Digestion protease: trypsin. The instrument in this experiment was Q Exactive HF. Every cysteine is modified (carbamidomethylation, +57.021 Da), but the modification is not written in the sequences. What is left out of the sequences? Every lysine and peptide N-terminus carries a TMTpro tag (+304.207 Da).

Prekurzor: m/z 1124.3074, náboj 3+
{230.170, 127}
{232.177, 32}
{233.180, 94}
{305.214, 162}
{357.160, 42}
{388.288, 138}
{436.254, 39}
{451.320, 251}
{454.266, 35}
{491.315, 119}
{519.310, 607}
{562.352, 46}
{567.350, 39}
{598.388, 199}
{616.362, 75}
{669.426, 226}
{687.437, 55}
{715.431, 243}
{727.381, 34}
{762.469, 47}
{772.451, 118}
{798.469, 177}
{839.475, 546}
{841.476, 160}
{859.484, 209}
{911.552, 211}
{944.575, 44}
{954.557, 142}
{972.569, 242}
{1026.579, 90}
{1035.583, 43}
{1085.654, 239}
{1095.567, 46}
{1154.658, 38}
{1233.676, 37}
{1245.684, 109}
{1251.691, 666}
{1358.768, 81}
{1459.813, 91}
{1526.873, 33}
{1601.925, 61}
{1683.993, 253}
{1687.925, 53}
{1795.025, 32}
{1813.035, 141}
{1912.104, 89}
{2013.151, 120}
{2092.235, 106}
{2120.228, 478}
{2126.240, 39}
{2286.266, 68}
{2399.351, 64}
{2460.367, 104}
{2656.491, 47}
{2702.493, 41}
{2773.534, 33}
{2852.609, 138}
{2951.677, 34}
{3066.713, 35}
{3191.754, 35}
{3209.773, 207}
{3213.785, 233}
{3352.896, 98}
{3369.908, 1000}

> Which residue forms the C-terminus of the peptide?
K, that is, lysine.

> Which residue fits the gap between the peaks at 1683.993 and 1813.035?
The spacing of 129.042 matches glutamate (E), whose residue mass is 129.043.

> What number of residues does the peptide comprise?
Residue count: 22.

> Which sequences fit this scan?
  DVPVGSIICITVEKPQDIEAFK - firm

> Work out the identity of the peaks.
305.21	tag ion
451.32	y1+
454.27	int. PVGSI
491.32	a2+
519.31	b2+
562.35	int. EK
567.35	int. PVGSII
598.39	y2+
616.36	b3+
669.43	y3+
687.44	a4+
715.43	b4+
762.47	int. TVEK
772.45	b5+
798.47	y4+
841.48	b6-H2O+
859.48	b6+
911.55	y5+
944.58	a7+
954.56	b7-H2O+
972.57	b7+
1026.58	y6+
1085.65	b8+
1233.68	y8-H2O+
1245.68	b9+
1251.69	y8+
1358.77	b10+
1459.81	b11+
1683.99	y9+
1687.93	b13+
1795.03	y10-H2O+
1813.04	y10+
1912.10	y11+
2013.15	y12+
2092.24	a14+
2120.23	b14+
2126.24	y13+
2286.27	y14+
2399.35	y15+
2460.37	b17+
2656.49	y18+
2702.49	b19+
2773.53	b20+
2852.61	y20+
2951.68	y21+

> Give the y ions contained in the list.
y1, y2, y3, y4, y5, y6, y8, y9, y10, y11, y12, y13, y14, y15, y18, y20 and y21.

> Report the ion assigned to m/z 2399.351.
The ion y15+ gives the peak at m/z 2399.351; it corresponds to the last 15 residues (ICITVEKPQDIEAFK), charge 1+.